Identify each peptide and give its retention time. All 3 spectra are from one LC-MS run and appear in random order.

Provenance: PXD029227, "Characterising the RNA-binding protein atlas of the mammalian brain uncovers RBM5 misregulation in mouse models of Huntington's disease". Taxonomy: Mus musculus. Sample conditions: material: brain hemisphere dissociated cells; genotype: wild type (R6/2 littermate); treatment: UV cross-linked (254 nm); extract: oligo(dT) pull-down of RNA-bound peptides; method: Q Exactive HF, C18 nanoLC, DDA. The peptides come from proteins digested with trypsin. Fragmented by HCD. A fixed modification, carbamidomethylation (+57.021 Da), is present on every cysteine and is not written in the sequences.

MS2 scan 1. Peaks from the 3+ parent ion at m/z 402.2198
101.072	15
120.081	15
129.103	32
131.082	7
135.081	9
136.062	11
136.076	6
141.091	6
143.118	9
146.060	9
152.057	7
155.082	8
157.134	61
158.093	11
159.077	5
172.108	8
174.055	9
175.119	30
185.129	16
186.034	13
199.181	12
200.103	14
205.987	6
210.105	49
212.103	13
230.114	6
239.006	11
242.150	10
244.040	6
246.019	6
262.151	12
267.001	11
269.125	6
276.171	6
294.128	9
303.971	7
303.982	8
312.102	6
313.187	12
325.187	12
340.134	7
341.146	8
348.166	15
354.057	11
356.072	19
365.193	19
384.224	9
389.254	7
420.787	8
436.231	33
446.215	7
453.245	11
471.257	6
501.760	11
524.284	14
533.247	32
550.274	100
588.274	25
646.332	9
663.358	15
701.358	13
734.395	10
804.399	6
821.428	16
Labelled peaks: y1+ at 175.119 | y2+ at 365.193 | y3+ at 436.231 | y4+ at 550.274 | y5+ at 663.358 | y6+ at 734.395 | y7+ at 821.428 | b2+ at 185.129 | b3+ at 313.187 | b4+ at 384.224 | b5+ at 471.257 | y1-NH3+ at 158.093 | y2-NH3+ at 348.166 | y3-NH3++ at 210.105 | y4-NH3+ at 533.247 | y5-NH3+ at 646.332 | y7-NH3+ at 804.399 | y9-H2O++ at 501.760 | b5-H2O+ at 453.245 | b6-H2O+ at 524.284 | a2+ at 157.134 | int. AS-CO at 131.082 | int. AS at 159.077 | int. QA-CO at 172.108 | int. QA at 200.103 | int. ASA-H2O at 212.103 | int. ASA at 230.114 | int. LQ at 242.150 | immonium Q at 101.072
Candidates:
1. ALQASALNAW(kyn)R | 90%
Elution time: 49.3 minutes

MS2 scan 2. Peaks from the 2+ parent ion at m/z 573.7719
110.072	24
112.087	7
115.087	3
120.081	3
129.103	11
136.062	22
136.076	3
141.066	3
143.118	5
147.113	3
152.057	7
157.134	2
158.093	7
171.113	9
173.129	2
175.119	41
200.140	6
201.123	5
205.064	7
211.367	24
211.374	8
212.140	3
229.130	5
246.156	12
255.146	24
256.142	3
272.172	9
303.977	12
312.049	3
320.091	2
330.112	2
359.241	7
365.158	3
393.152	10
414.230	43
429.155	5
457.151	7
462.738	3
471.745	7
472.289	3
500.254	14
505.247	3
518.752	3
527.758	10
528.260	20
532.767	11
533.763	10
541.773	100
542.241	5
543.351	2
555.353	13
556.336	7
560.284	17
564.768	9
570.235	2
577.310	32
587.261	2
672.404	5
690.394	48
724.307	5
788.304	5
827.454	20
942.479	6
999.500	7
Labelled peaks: y1+ at 175.119 | y2+ at 246.156 | y3+ at 359.241 | y4+ at 577.310 | y5+ at 690.394 | y6+ at 827.454 | y6++ at 414.230 | y7+ at 942.479 | y7++ at 471.745 | y8+ at 999.500 | y8++ at 500.254 | b2+ at 205.064 | b3+ at 320.091 | b4+ at 457.151 | b5+ at 570.235 | b6+ at 788.304 | y1-NH3+ at 158.093 | y2-NH3+ at 229.130 | y4-NH3+ at 560.284 | y7-H2O++ at 462.738 | b2-CH4SO+ at 141.066 | b4-CH4SO+ at 393.152 | b6-CH4SO+ at 724.307 | a4+ at 429.155 | a5+ at 542.241 | precursor-CH4SO++ at 541.773 | precursor-H2O++ at 564.768 | immonium H at 110.072 | immonium R-NH3 at 112.087
Candidates:
1. M(ox)GDHLW(diox)IAR | 90%
Elution time: 35.2 minutes

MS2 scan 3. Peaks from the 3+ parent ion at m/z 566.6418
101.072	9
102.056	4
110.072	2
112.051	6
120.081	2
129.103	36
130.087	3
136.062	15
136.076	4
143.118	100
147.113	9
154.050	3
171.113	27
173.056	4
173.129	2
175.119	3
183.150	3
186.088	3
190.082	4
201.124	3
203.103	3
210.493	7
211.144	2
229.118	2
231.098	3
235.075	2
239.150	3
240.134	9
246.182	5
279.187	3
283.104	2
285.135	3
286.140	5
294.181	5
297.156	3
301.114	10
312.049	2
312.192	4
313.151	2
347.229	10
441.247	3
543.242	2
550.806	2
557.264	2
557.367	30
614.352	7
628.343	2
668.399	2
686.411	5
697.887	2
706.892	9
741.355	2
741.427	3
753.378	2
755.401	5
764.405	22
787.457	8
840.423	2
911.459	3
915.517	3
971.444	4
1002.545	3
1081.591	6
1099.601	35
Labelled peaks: y1+ at 147.113 | y2+ at 246.182 | y3+ at 347.229 | y5+ at 557.367 | y5++ at 279.187 | y6+ at 686.411 | y7+ at 787.457 | y9+ at 915.517 | y10+ at 1002.545 | y11+ at 1099.601 | y12++ at 614.352 | y14++ at 706.892 | y15++ at 764.405 | b2+ at 171.113 | b3+ at 286.140 | b9+ at 840.423 | b10+ at 911.459 | y1-H2O+ at 129.103 | y1-NH3+ at 130.087 | y6-H2O+ at 668.399 | y11-H2O+ at 1081.591 | y14-H2O++ at 697.887 | y15-H2O++ at 755.401 | a2+ at 143.118 | int. N(deam)G at 173.056 | int. TV-CO at 173.129 | int. PI-CO at 183.150 | int. GQ at 186.088 | int. TV at 201.124 | int. TE-CO at 203.103 | int. PI at 211.144 | int. LN(deam) at 229.118 | int. TE at 231.098 | int. PIT-H2O at 294.181 | int. N(deam)GQ at 301.114 | int. PIT at 312.192 | int. PSGA at 313.151 | int. QKPS at 441.247 | int. PSGATE at 543.242 | immonium Q at 101.072 | immonium E at 102.056
Candidates:
1. GLN(deam)GQKPSGATEPITVK | 99%
Elution time: 33.1 minutes